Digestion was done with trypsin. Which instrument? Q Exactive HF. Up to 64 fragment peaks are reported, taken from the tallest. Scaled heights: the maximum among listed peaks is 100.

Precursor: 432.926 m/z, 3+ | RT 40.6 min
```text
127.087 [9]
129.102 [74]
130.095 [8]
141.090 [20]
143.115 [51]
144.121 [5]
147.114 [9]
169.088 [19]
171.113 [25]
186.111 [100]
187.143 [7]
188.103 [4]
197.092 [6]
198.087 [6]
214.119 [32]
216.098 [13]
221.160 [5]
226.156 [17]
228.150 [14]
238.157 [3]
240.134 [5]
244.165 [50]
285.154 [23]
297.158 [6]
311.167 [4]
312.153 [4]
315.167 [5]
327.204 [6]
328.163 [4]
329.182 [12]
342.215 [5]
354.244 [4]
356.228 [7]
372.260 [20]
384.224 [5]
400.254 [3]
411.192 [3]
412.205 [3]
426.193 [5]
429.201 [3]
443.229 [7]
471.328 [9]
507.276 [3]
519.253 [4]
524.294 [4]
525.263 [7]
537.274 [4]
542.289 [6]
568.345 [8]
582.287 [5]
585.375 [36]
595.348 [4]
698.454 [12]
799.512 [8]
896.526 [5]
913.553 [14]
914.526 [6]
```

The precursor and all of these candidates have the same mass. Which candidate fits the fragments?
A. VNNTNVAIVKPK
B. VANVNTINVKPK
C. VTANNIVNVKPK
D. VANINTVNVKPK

B.

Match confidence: very strong, 99%
Fragment matches:
- 147.114: y1
- 244.165: y2
- 372.260: y3
- 471.328: y4
- 585.375: y5
- 698.454: y6
- 799.512: y7
- 400.254: y7++
- 913.553: y8
- 171.113: b2
- 285.154: b3
- 384.224: b4
- 129.102: y1-H2O
- 226.156: y2-H2O
- 568.345: y5-NH3
- 896.526: y8-NH3
- 582.287: b6-NH3
- 143.115: a2
- 356.228: a4
- 297.158: VNT-H2O internal
- 315.167: VNT internal
- 327.204: INV internal
- 328.163: NVN internal
- 329.182: NTI internal
- 342.215: NVK internal